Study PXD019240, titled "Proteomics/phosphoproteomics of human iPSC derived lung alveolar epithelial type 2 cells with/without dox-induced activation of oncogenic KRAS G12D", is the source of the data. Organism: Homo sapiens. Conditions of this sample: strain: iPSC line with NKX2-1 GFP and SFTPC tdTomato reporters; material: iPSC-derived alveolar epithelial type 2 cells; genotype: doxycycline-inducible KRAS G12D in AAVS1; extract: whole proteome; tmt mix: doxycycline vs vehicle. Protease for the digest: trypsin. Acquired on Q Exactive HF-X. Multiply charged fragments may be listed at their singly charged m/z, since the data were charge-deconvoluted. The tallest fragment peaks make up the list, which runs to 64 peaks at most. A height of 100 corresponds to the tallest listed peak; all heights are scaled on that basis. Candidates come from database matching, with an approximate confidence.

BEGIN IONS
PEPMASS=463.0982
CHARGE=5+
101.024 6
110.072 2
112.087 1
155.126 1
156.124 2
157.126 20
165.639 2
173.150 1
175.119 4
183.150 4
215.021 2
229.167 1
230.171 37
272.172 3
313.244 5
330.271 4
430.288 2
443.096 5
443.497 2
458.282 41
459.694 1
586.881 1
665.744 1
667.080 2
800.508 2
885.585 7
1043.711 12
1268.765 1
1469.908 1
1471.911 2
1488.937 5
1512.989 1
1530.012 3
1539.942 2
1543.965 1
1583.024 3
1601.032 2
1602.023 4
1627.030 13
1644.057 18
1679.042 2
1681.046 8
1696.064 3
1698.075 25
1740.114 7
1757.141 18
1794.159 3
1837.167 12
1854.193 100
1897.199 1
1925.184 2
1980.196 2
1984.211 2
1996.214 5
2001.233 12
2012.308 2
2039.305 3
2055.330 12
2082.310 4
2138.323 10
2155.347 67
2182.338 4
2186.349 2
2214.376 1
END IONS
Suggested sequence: [TMT6plex]-K[Succinyl]PLNK[TMT6plex]EGK[TMT6plex]K[TMT6plex]PR
Confidence in the match: 0.90
Formula: C93[13C]16H187N23[15N]4O26 | Monoisotopic mass: 2310.4559 Da | Error: -0.5 ppm | Taxon: Homo sapiens | Residues whose order the peaks leave open: G7-K9
Matched peaks:
ion	m/z
imm(R-NH3)	112.087
y_1	175.119
intact tag	230.171
y_2	272.172
a_1	430.288
b_1	458.282
precursor-NH3^5	459.694
y_6++	586.881
y_5	1043.711
b_6	1268.765
y_7-NH3	1512.989
y_7	1530.012
y_8-NH3	1627.030
y_8	1644.057
y_9-NH3	1740.114
y_9	1757.141
y_10-NH3	1837.167
y_10	1854.193